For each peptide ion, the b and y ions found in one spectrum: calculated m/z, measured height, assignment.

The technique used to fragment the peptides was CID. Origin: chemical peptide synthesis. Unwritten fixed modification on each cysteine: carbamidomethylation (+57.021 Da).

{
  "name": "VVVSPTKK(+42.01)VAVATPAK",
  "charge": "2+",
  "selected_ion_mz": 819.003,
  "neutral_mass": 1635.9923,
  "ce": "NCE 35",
  "peak_mz": [670.401, 1252.762, 719.935, 1322.804, 626.885, 315.203, 926.567, 1339.794, 1150.719, 416.250, 756.461, 657.393, 1221.757, 711.440, 1051.651, 661.906, 980.614, 487.287, 526.329, 575.863, 769.469, 1438.863, 586.356, 881.545, 527.835, 1054.662, 1490.894, 385.245, 298.213, 1155.710, 490.811, 578.358, 745.951, 583.345, 441.276, 611.382, 463.787, 482.297],
  "int": [999, 999, 909, 849, 779, 709, 410, 410, 380, 370, 310, 300, 300, 260, 260, 250, 250, 220, 200, 190, 190, 180, 170, 150, 140, 120, 110, 100, 80, 80, 70, 70, 70, 50, 30, 30, 20, 20],
  "label": ["y13^2", "y12", "y14^2", "b13", "y12^2", "y3", "y9", "y13", "b11", "y4", "y8", "y7", "b12", "b7", "b10", "b13^2", "b9", "y5", "b10^2", "b11^2", "y15^2", "y14", "y6", "b8", "y10^2", "y10", "b15", "b4", "b3", "y11", "b9^2", "y11^2", "b15^2", "b6", "b8^2", "b12^2", "y9^2", "b5"]
}

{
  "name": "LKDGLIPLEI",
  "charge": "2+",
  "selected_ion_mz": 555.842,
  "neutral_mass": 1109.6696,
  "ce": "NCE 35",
  "peak_mz": [471.281, 640.403, 490.295, 527.319, 584.365, 850.540, 979.582, 869.498, 261.145, 242.186, 414.235],
  "int": [999, 949, 240, 130, 120, 100, 90, 50, 40, 20, 20],
  "label": ["y4", "b6", "b9^2", "b5", "y5", "b8", "b9", "y8", "y2", "b2", "b4"]
}

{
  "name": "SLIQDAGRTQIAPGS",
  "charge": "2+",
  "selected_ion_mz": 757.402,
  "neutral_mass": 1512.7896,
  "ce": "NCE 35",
  "peak_mz": [1254.680, 1183.643, 260.124, 331.161, 628.330, 704.881, 676.370, 1070.559, 592.325, 841.453, 657.344, 886.474, 942.500, 557.293, 572.304, 673.352, 957.511, 1072.538, 444.245, 535.783, 600.802, 713.886, 829.453],
  "int": [999, 380, 270, 170, 160, 110, 60, 50, 40, 40, 30, 30, 30, 20, 20, 20, 20, 20, 10, 10, 10, 10, 10],
  "label": ["b12", "b11", "y3", "y4", "b6", "b14^2", "b13^2", "b10", "b11^2", "b8", "y13^2", "y9", "b9", "b5", "y6", "y7", "y10", "y11", "y5", "b10^2", "y12^2", "y14^2", "y8"]
}

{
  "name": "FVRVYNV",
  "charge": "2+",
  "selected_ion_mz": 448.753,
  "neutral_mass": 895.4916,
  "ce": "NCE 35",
  "peak_mz": [390.214, 779.420, 665.377, 650.362, 232.129, 403.245, 502.314, 247.144, 395.193, 494.261, 749.430, 333.192, 375.219],
  "int": [999, 809, 699, 669, 340, 240, 240, 180, 140, 100, 30, 20, 20],
  "label": ["b6^2", "b6", "b5", "y5", "y2", "b3", "b4", "b2", "y3", "y4", "y6", "b5^2", "y6^2"]
}

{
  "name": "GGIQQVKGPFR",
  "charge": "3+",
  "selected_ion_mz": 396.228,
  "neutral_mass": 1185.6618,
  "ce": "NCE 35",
  "peak_mz": [480.275, 536.817, 416.245, 476.262, 302.682, 352.216, 228.134, 356.193, 583.320, 384.722, 419.240, 484.251, 565.327, 210.124, 238.634],
  "int": [999, 380, 220, 200, 150, 120, 110, 90, 80, 50, 40, 40, 30, 20, 20],
  "label": ["y8^2", "y9^2", "y7^2", "y4", "y5^2", "y6^2", "b3", "b4", "b6", "b8^2", "y3", "b5", "y10^2", "y3^2", "y4^2"]
}

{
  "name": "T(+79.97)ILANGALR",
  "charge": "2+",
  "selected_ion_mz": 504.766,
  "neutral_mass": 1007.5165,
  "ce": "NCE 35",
  "peak_mz": [714.426, 601.342, 408.189, 530.305, 416.262, 295.105, 357.716, 479.227, 288.203, 359.240, 175.119, 827.510, 593.269, 834.412, 301.174, 414.259, 721.328, 650.291, 265.656],
  "int": [999, 829, 509, 370, 310, 260, 200, 200, 140, 120, 110, 110, 80, 70, 60, 60, 40, 30, 10],
  "label": ["y7", "y6", "b3", "y5", "y4", "b2", "y7^2", "b4", "y2", "y3", "y1", "y8", "b5", "b8", "y6^2", "y8^2", "b7", "b6", "y5^2"]
}

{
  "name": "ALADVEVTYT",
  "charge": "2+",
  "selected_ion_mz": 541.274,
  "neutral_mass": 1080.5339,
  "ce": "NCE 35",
  "peak_mz": [599.304, 483.245, 612.288, 470.261, 698.372, 962.483, 384.177, 799.420, 283.129, 185.128, 711.356, 371.193, 897.420, 256.166, 826.383],
  "int": [999, 881, 576, 517, 505, 353, 247, 200, 141, 82, 71, 59, 59, 35, 24],
  "label": ["b6", "y4", "y5", "b5", "b7", "b9", "y3", "b8", "y2", "b2", "y6", "b4", "y8", "b3", "y7"]
}

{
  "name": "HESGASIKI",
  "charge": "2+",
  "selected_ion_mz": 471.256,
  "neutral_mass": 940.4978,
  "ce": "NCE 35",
  "peak_mz": [682.315, 675.404, 267.109, 260.197, 804.446, 569.231, 810.410, 482.199, 405.709, 588.372, 373.281, 285.119, 354.141, 460.313, 411.162],
  "int": [999, 480, 320, 290, 220, 180, 130, 80, 70, 50, 40, 20, 20, 20, 10],
  "label": ["b7", "y7", "b2", "y2", "y8", "b6", "b8", "b5", "b8^2", "y6", "y3", "b6^2", "b3", "y4", "b4"]
}

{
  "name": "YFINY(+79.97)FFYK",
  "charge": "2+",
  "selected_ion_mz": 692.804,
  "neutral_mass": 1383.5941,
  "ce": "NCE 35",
  "peak_mz": [1074.470, 961.386, 311.139, 538.266, 1075.432, 847.343, 604.313, 611.273, 781.296, 424.223, 457.245, 1221.538, 1238.496, 310.176, 928.364],
  "int": [999, 769, 400, 300, 290, 190, 150, 130, 80, 60, 50, 50, 50, 40, 30],
  "label": ["y7", "y6", "b2", "b4", "b7", "y5", "y4", "y8^2", "b5", "b3", "y3", "y8", "b8", "y2", "b6"]
}